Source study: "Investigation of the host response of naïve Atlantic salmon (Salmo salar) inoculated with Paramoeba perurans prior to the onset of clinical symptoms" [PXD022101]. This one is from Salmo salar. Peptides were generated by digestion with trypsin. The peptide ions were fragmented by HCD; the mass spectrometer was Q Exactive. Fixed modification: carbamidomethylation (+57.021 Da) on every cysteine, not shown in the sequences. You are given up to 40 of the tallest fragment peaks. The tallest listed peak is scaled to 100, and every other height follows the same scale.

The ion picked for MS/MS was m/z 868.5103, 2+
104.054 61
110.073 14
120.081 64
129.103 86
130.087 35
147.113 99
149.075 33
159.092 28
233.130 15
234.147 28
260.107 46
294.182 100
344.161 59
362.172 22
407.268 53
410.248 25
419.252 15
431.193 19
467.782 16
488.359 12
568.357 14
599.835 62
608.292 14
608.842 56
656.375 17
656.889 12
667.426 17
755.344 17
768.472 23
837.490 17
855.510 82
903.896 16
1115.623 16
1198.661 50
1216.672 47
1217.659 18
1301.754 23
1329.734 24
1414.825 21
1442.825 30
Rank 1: RGIQIVTSPYTILFK 0.99
Chemical formula: C82H134N20O21; Monoisotopic mass: 1735.0032 Da; Share of listed intensity explained: 70%; Backbone bonds with an ion: 9 of 14; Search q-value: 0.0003; Measured neutral mass: 1735.006 Da; Order not shown by the fragments: R1-I5, P9-Y10
Explained peaks: 147.113: y1+, 294.182: y2+, 407.268: y3+, 568.357: b5+, 667.426: b6+, 768.472: b7+, 855.510: b8+, 1115.623: b10+, 1216.672: b11+, 608.842: b11++, 1442.825: b13+, 129.103: y1-H2O+, 130.087: y1-NH3+, 837.490: b8-H2O+, 419.252: b8-H2O++, 467.782: b9-H2O++, 1198.661: b11-H2O+, 599.835: b11-H2O++, 656.375: b12-H2O++, 344.161: PYT-H2O internal, 362.172: PYT internal, 120.081: imm. F